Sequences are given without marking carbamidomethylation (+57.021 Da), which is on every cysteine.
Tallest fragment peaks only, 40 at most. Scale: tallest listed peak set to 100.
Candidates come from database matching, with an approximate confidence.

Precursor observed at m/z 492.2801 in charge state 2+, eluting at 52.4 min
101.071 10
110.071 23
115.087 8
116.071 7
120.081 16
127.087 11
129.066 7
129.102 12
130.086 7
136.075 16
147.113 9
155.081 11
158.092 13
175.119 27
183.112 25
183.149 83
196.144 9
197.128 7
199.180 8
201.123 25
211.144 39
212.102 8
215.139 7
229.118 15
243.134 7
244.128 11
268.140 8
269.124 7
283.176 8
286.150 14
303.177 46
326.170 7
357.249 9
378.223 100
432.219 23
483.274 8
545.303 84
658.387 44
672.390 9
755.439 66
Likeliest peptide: LDPLLEQR
Confidence: very strong
Modifications: none
Monoisotopic mass: 982.5447 Da
Precursor mass error: +0.9 ppm
Matched intensity: 72%
Precursor neutral mass: 982.546 Da
What each peak is: 101.071: imm. Q, 158.092: y1-NH3, 175.119: y1, 183.149: PL-CO internal, 201.123: a2, 211.144: PL internal, 215.139: LE-CO internal, 229.118: b2, 243.134: LE internal, 286.150: y2-NH3, 303.177: y2, 326.170: b3, 378.223: y6++, 432.219: y3, 483.274: parent-H2O++, 545.303: y4, 658.387: y5, 755.439: y6

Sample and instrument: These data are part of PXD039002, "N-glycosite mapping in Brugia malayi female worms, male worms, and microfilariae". The sample originates from Brugia malayi. The sample: material: microfilariae; time: microfilariae; treatment: PNGase F deglycosylation in 18O water; extract: total tryptic peptides (no enrichment). The peptides result from digestion with trypsin. Tandem mass spectra were obtained on Q Exactive by means of HCD fragmentation.